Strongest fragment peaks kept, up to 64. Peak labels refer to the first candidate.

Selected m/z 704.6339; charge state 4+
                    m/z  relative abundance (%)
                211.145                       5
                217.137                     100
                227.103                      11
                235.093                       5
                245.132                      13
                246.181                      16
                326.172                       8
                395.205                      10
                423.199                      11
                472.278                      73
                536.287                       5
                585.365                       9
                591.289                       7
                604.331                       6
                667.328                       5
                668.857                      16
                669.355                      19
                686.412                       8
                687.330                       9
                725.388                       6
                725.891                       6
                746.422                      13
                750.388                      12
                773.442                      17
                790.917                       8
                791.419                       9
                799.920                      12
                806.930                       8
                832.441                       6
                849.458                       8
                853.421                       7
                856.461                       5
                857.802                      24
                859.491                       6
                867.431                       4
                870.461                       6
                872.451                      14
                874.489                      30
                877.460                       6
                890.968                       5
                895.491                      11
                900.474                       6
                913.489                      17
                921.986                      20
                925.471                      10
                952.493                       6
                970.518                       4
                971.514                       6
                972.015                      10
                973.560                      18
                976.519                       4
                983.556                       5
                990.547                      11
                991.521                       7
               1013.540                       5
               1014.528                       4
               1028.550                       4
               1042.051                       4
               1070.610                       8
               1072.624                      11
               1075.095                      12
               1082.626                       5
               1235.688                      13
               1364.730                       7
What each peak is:
y2: 246.18
y4: 472.28
y5: 585.37
y6: 686.41
y7: 773.44
y8: 874.49
y9: 973.56
y10: 1072.62
y11: 1235.69
y12: 1364.73
y16^2: 913.49
y19^2: 1075.10
y23^3: 857.80
y24^3: 895.49
b2: 245.13
b6: 667.33
b8: 877.46
b9: 990.55
b14^2: 790.92
b15^2: 872.45
b16^2: 921.99
b17^2: 971.51
b18-17^2: 1013.54
a2: 217.14
internal-PL: 211.15
internal-PE: 227.10
internal-PEV: 326.17
internal-GLDH: 423.20
internal-PVQHQ[+0.9840]: 591.29
b14^2 iso1: 791.42
b17^2 iso1: 972.02
Rank 1: MIGLDHPLIPVQHQ[+0.9840]YVVTSTIPEVK (prob. 0.75) / MIGLDHPLIPVQ[+0.9840]HQYVVTSTIPEVK (prob. 0.25)
Localization is not certain.
Species: Mus musculus
Neutral mass: 2814.506 Da

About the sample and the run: Species of origin: Mus musculus. Conditions of this sample: material: primary hepatocytes; genotype: liver-specific Cluh knockout. For digestion, trypsin was used. Mass spectrometer: Q Exactive. Fragmentation method: HCD.